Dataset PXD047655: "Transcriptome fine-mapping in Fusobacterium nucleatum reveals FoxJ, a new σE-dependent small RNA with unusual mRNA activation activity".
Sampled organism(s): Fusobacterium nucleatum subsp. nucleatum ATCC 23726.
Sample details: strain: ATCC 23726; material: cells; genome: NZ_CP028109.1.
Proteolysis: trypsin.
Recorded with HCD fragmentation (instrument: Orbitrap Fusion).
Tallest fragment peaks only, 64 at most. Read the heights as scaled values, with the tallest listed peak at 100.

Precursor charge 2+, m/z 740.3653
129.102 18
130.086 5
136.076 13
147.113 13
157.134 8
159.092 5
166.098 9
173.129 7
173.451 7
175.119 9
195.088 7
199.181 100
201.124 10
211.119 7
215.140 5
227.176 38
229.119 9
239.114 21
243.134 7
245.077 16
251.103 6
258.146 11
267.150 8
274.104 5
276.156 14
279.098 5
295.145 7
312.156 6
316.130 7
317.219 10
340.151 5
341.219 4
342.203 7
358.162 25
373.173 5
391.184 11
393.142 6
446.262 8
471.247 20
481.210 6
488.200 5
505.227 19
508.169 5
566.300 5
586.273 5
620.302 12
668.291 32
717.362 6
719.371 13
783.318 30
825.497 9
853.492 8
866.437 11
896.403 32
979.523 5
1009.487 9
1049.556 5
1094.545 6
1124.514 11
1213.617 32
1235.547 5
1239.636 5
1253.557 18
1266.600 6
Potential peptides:
#1 LIEDILDYNDEK (secure, 99%)
Mass error: +1.3 ppm
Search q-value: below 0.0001
Order taken from the database: none
Ions assigned: 147.113 [y1], 276.156 [y2], 391.184 [y3], 505.227 [y4], 668.291 [y5], 783.318 [y6], 896.403 [y7], 1009.487 [y8], 1124.514 [y9], 1253.557 [y10], 227.176 [b2], 471.247 [b4], 129.102 [y1-H2O], 130.086 [y1-NH3], 258.146 [y2-H2O], 373.173 [y3-H2O], 488.200 [y4-NH3], 1235.547 [y10-H2O], 199.181 [a2], 201.124 [int(DI-CO)], 215.140 [int(IE-CO)], 229.119 [int(DI)], 243.134 [int(IE)], 245.077 [int(ED)], 251.103 [int(DY-CO)], 279.098 [int(DY)], 340.151 [int(IED-H2O)], 342.203 [int(DIL)], 358.162 [int(IED)], 393.142 [int(DYN)], 508.169 [int(DYND)], 136.076 [Y immonium]